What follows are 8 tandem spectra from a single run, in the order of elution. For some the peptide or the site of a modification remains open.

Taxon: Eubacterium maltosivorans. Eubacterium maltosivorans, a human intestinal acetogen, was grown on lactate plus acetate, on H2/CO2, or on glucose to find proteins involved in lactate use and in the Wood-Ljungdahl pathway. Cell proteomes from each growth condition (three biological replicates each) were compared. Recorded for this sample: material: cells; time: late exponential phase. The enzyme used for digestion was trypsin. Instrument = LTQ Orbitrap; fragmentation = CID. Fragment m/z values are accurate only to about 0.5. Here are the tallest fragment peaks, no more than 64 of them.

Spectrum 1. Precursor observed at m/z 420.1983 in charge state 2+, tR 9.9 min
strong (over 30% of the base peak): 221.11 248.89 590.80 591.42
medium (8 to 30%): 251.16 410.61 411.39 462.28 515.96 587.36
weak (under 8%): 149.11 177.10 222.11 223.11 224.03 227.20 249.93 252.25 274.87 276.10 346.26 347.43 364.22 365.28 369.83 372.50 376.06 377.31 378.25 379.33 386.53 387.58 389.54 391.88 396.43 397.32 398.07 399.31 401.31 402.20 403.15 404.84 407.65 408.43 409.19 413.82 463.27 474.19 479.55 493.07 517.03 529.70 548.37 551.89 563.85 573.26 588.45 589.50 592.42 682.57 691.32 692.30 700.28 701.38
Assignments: 221.11: a2, 248.89: b2, 276.10: y2, 347.43: y3, 378.25: b3, 379.33: b3 isotope, 462.28: y4, 463.27: y4 isotope, 573.26: y5-H2O, 591.42: y5, 592.42: y5 isotope
Candidate peptides: {"TFEN[Deamidated]ATR": 0.95}
Elemental formula: C35H54N10O14; Calculated mass: 838.3821 Da; Cleavages seen: 4 of 6

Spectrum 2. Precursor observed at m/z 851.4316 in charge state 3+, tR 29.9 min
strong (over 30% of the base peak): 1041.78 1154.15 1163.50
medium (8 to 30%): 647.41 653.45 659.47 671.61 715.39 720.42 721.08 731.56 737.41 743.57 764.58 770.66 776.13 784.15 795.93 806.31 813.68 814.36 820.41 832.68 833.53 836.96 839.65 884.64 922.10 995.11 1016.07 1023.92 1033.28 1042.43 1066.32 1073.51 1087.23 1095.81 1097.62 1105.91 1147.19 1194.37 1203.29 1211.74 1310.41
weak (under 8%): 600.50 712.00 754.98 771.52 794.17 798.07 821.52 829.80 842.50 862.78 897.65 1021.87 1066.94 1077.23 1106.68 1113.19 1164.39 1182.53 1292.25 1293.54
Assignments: 743.57: b13^2, 770.66: y14^2, 813.68: y22^3, 884.64: y16^2, 1041.78: y19^2, 1066.32: y10, 1105.91: y20^2, 1154.15: y21-H2O^2, 1163.50: y21^2, 1203.29: b22^2, 1293.54: y12-NH3, 1310.41: y12
Candidate peptides: {"IIDKNTVEVTKEDGSTETVETDK selected as M+1": 0.90, "IIDKN[Deamidated]TVEVTKEDGSTETVETDK": 0.10}
Deamidation and a 13C precursor both add about 1 Da.
Elemental formula: C106H179N27O45; Calculated mass: 2550.2548 Da; Cleavages seen: 9 of 22

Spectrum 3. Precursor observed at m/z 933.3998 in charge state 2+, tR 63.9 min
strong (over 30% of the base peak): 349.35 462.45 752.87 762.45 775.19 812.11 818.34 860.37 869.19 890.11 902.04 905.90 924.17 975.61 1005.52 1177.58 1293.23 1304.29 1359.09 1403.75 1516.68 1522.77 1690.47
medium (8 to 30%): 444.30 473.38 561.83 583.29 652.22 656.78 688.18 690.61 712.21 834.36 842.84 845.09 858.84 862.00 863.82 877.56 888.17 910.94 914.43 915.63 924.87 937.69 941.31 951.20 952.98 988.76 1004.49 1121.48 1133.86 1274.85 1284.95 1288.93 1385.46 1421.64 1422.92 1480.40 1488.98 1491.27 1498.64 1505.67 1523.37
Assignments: 349.35: y2, 444.30: b4, 462.45: y3, 688.18: b6, 775.19: b7, 818.34: y14^2, 860.37: y7, 924.17: parent-H2O^2, 975.61: y8, 1005.52: b9, 1177.58: y10, 1304.29: b12, 1385.46: b13-H2O, 1403.75: b13, 1421.64: y12, 1498.64: b14-H2O, 1505.67: y13-NH3, 1516.68: b14, 1522.77: y13
Candidate peptides: {"DNLTEDSDDPSDVLC[Propionamide]R selected as M+1": 0.99}
Elemental formula: C73H117N21O34S; Calculated mass: 1863.7793 Da; Cleavages seen: 10 of 15

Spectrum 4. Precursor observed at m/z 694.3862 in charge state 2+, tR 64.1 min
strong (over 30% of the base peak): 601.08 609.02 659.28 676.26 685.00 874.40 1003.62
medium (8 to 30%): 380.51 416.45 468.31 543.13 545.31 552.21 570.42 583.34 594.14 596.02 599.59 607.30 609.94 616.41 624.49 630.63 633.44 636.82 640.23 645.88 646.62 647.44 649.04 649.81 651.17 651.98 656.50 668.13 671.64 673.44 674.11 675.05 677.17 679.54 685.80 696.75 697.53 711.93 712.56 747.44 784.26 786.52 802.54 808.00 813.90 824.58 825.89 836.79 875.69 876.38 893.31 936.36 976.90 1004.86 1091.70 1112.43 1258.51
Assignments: 416.45: y3, 545.31: y4, 609.02: y10^2, 646.62: y5, 647.44: y5 isotope, 685.00: parent-H2O^2, 824.58: b8-H2O, 874.40: y7, 1003.62: y8
Candidate peptides: {"GLNVEEVTELRK selected as M+1": 0.99}
Elemental formula: C59H103N17O21; Calculated mass: 1385.7514 Da; Cleavages seen: 6 of 11

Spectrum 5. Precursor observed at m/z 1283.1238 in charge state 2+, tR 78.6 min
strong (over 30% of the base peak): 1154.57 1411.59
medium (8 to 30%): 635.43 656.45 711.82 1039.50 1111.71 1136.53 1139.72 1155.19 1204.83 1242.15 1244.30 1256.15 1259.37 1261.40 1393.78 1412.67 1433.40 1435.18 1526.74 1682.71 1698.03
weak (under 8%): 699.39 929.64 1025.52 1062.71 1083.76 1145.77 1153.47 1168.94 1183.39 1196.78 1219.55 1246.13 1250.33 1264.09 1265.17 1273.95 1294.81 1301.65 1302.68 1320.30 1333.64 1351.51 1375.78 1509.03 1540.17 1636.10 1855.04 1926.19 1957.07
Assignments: 1025.52: y9, 1039.50: b10, 1136.53: b11-H2O or y10-H2O, 1145.77: y21-H2O^2, 1154.57: y10 or b11, 1393.78: b14-H2O or y13-H2O, 1411.59: y13, 1412.67: y13 isotope, 1526.74: y14, 1855.04: y17
Candidate peptides: {"AGERPEAAEKN[Deamidated]GTVEFFSSPIDGR": 0.45, "AGERPEAAEKNGTVEFFSSPIDGR selected as M+1": 0.05, "something unlisted": 0.50}
Deamidation and a 13C precursor both add about 1 Da.

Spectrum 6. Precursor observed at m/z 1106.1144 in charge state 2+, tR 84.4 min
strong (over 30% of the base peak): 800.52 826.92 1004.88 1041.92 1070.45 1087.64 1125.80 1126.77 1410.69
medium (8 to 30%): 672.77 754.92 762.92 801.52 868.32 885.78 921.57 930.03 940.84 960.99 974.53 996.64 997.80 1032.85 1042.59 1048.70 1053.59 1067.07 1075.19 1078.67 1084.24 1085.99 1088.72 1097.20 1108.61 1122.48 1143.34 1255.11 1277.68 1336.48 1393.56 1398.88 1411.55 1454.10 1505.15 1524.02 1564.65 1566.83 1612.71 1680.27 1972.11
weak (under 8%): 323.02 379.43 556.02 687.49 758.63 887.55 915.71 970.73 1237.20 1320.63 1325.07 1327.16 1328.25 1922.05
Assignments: 687.49: y6, 800.52: y7, 801.52: y7 isotope, 826.92: y15^2, 868.32: b8-H2O, 915.71: y8, 1004.88: y18^2, 1032.85: b19^2, 1108.61: y10-NH3, 1125.80: y10, 1126.77: y10 isotope, 1277.68: b12-H2O, 1325.07: y12, 1410.69: b13, 1411.55: b13 isotope, 1454.10: y13, 1524.02: b14, 1922.05: b17
Candidate peptides: {"SDIEIAQEAKPLDIREIAAK selected as M+1": 0.99}
Elemental formula: C96H164N26O33; Calculated mass: 2209.1954 Da; Cleavages seen: 10 of 19

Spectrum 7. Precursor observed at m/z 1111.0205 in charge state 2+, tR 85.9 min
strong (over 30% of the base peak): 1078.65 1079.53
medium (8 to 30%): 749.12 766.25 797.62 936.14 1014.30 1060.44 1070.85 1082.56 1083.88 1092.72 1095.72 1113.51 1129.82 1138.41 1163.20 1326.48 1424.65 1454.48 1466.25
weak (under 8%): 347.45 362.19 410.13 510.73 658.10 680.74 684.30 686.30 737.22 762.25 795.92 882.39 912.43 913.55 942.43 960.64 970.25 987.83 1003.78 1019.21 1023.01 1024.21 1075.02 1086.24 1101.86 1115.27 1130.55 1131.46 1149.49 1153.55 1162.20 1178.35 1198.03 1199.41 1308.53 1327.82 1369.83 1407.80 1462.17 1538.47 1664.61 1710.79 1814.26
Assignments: 410.13: b3, 684.30: y5, 749.12: b6-NH3, 766.25: b6, 912.43: y7, 1082.56: y9, 1138.41: b9, 1326.48: y11, 1454.48: y12, 1664.61: y14-NH3, 1710.79: b14
Candidate peptides: {"VM[Oxidation]YENIKEDAVDLC[Propionamide]YEAK selected as M+1": 0.99}
Elemental formula: C96H150N22O34S2; Calculated mass: 2219.0126 Da; Cleavages seen: 7 of 17

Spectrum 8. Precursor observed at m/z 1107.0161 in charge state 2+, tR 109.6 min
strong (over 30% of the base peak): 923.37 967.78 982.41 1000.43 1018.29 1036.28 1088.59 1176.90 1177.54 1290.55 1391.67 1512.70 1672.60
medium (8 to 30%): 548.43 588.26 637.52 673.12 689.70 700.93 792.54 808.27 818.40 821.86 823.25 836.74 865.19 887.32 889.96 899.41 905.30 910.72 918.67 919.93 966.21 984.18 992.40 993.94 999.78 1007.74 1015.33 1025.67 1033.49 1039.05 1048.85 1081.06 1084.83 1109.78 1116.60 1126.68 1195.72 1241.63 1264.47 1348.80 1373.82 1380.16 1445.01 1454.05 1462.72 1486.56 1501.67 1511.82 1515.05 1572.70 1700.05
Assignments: 808.27: y7, 865.19: y8, 905.30: b10-H2O, 919.93: y18^2, 923.37: b10, 967.78: b20^2, 1018.29: b11-H2O, 1036.28: b11, 1177.54: y11, 1290.55: y12, 1348.80: b14, 1391.67: y13, 1462.72: y14 or b16, 1672.60: b18
Candidate peptides: {"SMGVAMSSATLPSKGGPIFDME": 0.99}
Elemental formula: C94H153N23O32S3; Calculated mass: 2212.0214 Da; Cleavages seen: 8 of 21